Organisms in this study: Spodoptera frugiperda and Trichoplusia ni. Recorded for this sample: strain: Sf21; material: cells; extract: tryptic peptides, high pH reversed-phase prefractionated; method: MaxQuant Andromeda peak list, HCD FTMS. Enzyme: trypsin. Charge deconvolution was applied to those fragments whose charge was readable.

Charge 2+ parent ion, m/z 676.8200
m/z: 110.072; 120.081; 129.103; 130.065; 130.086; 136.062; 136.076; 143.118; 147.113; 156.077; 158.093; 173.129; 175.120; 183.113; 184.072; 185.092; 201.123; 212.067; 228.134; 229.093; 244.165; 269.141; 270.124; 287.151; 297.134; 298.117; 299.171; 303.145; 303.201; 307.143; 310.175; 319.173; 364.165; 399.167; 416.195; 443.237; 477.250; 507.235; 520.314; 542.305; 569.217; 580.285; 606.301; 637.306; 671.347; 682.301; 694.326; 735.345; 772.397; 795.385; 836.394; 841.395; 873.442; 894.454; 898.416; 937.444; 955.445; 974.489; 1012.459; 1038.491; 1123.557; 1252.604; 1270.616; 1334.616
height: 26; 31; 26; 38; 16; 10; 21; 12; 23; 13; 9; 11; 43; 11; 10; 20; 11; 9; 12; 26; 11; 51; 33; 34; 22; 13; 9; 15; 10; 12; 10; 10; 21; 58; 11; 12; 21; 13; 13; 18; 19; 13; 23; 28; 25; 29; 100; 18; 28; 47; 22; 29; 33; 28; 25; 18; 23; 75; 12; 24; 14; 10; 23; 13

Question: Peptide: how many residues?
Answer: Residues: 11.

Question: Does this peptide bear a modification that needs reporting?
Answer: Yes. To report: oxidation on M9.

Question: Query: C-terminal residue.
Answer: Arginine, written R.

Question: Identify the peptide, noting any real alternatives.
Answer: QWTTTEVNM(+15.99)AR (very strong, 99%)

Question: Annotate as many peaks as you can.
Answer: [(158.093, "y1-NH3"), (175.120, "y1"), (287.151, "a2"), (297.134, "b2-H2O"), (298.117, "b2-NH3"), (399.167, "b3-NH3"), (416.195, "b3"), (443.237, "y4-CH4SO"), (507.235, "y4"), (542.305, "y5-CH4SO"), (606.301, "y5"), (671.347, "y6-CH4SO"), (735.345, "y6"), (772.397, "y7-CH4SO"), (836.394, "y7"), (873.442, "y8-CH4SO"), (937.444, "y8"), (974.489, "y9-CH4SO"), (1038.491, "y9")]